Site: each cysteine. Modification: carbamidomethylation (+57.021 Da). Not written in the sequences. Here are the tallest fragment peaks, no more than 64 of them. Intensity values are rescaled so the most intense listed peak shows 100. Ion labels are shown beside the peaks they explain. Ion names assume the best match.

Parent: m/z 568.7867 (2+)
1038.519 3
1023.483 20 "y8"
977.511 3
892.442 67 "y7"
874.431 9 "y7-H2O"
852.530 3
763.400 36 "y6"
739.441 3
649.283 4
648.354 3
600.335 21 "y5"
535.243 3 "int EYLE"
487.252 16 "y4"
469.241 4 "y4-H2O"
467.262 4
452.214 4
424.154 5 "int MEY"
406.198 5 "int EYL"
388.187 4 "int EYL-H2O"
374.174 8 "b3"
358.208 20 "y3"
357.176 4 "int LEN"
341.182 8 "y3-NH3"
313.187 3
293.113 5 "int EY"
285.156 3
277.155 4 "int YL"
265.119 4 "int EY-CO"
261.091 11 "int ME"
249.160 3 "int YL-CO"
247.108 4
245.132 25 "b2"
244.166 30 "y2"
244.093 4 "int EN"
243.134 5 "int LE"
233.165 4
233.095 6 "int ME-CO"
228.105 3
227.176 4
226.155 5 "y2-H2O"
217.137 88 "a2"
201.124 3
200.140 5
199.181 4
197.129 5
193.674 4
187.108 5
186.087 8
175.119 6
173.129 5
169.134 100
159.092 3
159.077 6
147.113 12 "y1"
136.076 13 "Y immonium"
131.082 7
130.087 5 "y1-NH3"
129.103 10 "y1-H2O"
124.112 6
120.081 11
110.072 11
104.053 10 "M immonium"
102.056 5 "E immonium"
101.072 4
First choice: LMEYLENPK [99%]
Formula: C51H81N11O16S
Monoisotopic mass: 1135.5583 Da
Source protein: Cytochrome c (CYCS, P99999)
Protein's organism: Homo sapiens
Observed mass: 1135.559 Da

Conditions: Sample organism: Homo sapiens. Recorded for this sample: material: saliva; clinical group: healthy; fraction: 5. How were the ions fragmented? By HCD.